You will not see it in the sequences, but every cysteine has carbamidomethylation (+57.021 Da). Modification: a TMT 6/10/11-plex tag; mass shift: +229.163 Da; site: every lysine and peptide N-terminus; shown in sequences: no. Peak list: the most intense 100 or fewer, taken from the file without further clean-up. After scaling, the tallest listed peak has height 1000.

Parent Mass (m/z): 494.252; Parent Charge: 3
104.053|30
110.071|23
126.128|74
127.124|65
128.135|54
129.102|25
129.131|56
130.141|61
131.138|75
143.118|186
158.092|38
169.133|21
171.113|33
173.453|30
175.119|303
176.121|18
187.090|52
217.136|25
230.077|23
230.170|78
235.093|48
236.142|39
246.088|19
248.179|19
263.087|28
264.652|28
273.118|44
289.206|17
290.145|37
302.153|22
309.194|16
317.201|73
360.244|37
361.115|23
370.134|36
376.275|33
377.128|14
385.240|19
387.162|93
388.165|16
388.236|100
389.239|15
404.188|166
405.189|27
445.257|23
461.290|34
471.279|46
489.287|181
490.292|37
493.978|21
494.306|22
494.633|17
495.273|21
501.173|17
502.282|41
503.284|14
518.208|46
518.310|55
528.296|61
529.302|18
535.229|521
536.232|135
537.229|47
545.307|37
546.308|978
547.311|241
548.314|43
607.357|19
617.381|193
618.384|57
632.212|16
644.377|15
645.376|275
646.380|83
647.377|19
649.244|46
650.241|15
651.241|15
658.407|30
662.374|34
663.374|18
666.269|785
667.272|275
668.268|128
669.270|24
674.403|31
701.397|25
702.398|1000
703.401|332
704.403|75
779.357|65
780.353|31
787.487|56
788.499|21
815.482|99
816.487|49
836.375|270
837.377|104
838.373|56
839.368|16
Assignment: SATGVGIMMNDR
Confidence: very strong, 99%
Modifications: only the fixed ones | Elemental formula: C57[13C]4H106N17[15N]O20S2 | Matched intensity: 89% | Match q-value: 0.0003 | Residues the ladder does not order: none
Peak identities:
- immonium M, 104.05
- reporter ion, 126.13
- reporter ion, 127.12
- reporter ion, 128.14
- reporter ion, 129.13
- reporter ion, 130.14
- reporter ion, 131.14
- internal-GI-28, 143.12
- y1-17, 158.09
- internal-GI, 171.11
- y1, 175.12
- y1 13C, 176.12
- internal-ND, 230.08
- cleaved tag, 230.17
- internal-MM-28, 235.09
- internal-MN, 246.09
- internal-MM, 263.09
- y2-17, 273.12
- a1, 289.21
- y2, 290.15
- internal-GIM, 302.15
- b1, 317.20
- a2, 360.24
- internal-MND, 361.12
- internal-MMN, 377.13
- y3-17, 387.16
- y3-17 13C, 388.17
- b2, 388.24
- b2 13C, 389.24
- y3, 404.19
- y3 13C, 405.19
- a3, 461.29
- b3-18, 471.28
- b3, 489.29
- b3 13C, 490.29
- y4-17, 518.21
- a4, 518.31
- b4-18, 528.30
- b4-18 13C, 529.30
- y4, 535.23
- y4 13C, 536.23
- b4, 546.31
- b4 13C, 547.31
- b4 13C2, 548.31
- a5, 617.38
- a5 13C, 618.38
- b5, 645.38
- b5 13C, 646.38
- y5-17, 649.24
- y5, 666.27
- y5 13C, 667.27
- a6, 674.40
- b6, 702.40
- b6 13C, 703.40
- b6 13C2, 704.40
- y6, 779.36
- a7, 787.49
- b7, 815.48
- b7 13C, 816.49
- y7, 836.38
- y7 13C, 837.38
- y7 13C2, 838.37

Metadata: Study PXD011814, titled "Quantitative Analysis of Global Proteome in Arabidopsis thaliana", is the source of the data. The sample was prepared from Arabidopsis thaliana. Quantitative proteomics of Arabidopsis thaliana seedlings comparing the gr1 mutant with wild type. Samples were TMT 6-plex labelled, pooled and fractionated by high pH reverse-phase HPLC, so each run is one fraction of the mixed sample. Sample details: material: seedling. For digestion, trypsin was used. The fragmentation method was HCD, and the measurements were made on Q Exactive.